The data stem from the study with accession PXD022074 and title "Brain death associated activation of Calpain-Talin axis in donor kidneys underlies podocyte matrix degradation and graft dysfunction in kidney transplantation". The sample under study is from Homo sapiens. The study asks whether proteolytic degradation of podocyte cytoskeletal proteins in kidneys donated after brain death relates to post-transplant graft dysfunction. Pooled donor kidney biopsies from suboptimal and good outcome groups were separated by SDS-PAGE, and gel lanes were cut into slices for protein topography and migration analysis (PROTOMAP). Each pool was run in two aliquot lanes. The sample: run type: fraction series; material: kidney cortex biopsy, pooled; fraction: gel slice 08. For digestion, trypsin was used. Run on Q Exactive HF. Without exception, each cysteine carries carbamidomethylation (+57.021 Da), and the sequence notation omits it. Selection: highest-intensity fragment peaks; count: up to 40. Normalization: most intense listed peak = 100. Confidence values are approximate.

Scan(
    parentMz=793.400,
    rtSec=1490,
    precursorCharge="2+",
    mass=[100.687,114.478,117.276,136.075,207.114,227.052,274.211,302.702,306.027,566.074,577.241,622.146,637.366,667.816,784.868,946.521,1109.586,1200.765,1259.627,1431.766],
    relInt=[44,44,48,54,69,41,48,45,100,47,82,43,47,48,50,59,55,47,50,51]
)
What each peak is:
577.241  y(5)
946.521  y(8) +IKK
1109.586  y(9) +Y
207.114  a(2)
784.868  precursor-NH3++
136.075  immonium Y
What it could be:
- AYQNYIKKN(deam)GEEK (confidence 50%)